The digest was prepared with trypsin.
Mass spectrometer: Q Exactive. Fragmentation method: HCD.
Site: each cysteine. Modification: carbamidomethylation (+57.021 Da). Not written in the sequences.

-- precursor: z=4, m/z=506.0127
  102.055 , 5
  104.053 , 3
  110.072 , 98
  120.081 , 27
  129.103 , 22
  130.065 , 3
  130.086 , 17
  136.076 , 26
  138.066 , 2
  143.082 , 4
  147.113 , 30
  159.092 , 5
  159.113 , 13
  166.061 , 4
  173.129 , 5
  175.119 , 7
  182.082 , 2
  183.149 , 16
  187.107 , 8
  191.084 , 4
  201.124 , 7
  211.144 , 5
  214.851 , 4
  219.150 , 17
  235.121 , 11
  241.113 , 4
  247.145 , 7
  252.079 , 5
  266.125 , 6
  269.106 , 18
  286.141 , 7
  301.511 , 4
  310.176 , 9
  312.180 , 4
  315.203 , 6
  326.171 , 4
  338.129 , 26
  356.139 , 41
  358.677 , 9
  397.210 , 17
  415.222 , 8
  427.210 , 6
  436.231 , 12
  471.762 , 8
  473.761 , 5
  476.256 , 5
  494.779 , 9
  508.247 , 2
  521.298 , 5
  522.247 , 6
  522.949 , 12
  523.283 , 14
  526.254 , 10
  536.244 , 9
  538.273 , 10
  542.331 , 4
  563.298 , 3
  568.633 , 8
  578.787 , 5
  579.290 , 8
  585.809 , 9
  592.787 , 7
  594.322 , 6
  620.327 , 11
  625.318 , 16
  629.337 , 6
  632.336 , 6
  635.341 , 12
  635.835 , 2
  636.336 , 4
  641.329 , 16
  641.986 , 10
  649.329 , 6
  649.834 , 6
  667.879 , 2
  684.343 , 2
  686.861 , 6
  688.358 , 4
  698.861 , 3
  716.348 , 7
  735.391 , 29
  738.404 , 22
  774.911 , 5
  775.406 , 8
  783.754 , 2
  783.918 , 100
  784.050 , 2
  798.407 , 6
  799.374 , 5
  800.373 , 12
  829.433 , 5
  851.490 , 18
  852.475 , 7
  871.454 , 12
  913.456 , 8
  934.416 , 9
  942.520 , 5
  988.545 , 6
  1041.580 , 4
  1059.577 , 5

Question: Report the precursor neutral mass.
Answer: It is 2020.022 Da, since (m/z − 1.00728) × 4 gives that value.

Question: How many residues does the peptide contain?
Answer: 19 residues in total.

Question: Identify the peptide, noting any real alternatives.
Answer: VSMHPPGQGAAHLLVESYK
Match confidence: 0.99
Next best: n/a

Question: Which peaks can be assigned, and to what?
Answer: {"102.055": "immonium E", "104.053": "immonium M", "110.072": "immonium H", "129.103": "y(1)-H2O", "130.086": "y(1)-NH3", "136.076": "immonium Y", "143.082": "int. AA", "147.113": "y(1)", "159.113": "a(2)", "187.107": "b(2)", "235.121": "int. HP", "241.113": "int. MH-CO", "269.106": "int. MH", "310.176": "y(2)", "338.129": "int. SMH-H2O", "356.139": "int. SMH", "397.210": "y(3)", "494.779": "y(8)^2+", "508.247": "y(4)-H2O", "521.298": "y(9)-H2O^2+", "522.949": "y(15)^3+", "523.283": "y(15)^3+ 13C", "526.254": "y(4)", "568.633": "y(16)^3+", "585.809": "y(11)-NH3^2+", "594.322": "y(11)^2+", "625.318": "y(5)", "641.329": "y(18)^3+", "649.834": "y(12)-NH3^2+", "686.861": "y(13)^2+", "698.861": "b(14)^2+", "735.391": "y(14)^2+", "738.404": "y(6)", "774.911": "y(15)-H2O^2+", "775.406": "y(15)-NH3^2+", "783.918": "y(15)^2+", "851.490": "y(7)", "988.545": "y(8)", "1041.580": "y(9)-H2O", "1059.577": "y(9)"}

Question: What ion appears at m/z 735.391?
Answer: m/z 735.391 is due to y(14)^2+, that is, the last 14 residues (PGQGAAHLLVESYK), charge 2+.

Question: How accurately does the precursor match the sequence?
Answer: Referenced to the computed m/z of 506.0123, the error is +0.8 ppm.

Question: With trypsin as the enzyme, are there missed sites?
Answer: No missed cleavages.

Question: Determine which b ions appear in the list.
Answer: b2 and b14.